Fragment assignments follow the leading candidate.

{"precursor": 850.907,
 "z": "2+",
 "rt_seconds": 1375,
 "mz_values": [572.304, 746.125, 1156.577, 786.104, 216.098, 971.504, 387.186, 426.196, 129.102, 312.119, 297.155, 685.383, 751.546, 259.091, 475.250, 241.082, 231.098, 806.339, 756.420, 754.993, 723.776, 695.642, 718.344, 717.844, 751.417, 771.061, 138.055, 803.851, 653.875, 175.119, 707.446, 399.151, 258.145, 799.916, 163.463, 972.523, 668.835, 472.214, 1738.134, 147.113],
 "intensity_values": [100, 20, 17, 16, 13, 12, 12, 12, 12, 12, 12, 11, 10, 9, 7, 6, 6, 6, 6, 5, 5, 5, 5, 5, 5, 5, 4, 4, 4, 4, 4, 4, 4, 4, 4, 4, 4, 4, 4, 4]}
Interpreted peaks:
| m/z | ion |
|---|---|
| 129.102 | y1-H2O |
| 147.113 | y1 |
| 216.098 | int(SQ) |
| 231.098 | a2 |
| 241.082 | b2-H2O |
| 258.145 | y2-H2O |
| 259.091 | b2 |
| 297.155 | int(PAQ) |
| 312.119 | b3-H2O |
| 387.186 | y3-NH3 |
| 399.151 | b4-H2O |
| 426.196 | int(PAQE) |
| 475.250 | y4 |
| 572.304 | y5 |
| 685.383 | y6 |
| 756.420 | y7 |
| 971.504 | y9 |
| 1156.577 | y11 |
Interpretation: EEASQGQSQALPAQEK
Confidence: 99%
Chemical formula: C69H113N21O29
Bond coverage: 8 of 15
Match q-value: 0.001
Order not shown by the fragments: A3-Q5, G6-Q7, S8-Q9, A13-E15

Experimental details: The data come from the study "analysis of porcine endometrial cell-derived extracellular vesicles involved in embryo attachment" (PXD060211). The sample is from Sus scrofa domesticus. Sample conditions: strain: primary endometrial cells; material: extracellular vesicles from cell culture medium; medium: DMEM without fetal bovine serum. The digest was prepared with trypsin. The mass spectrometer was Q Exactive.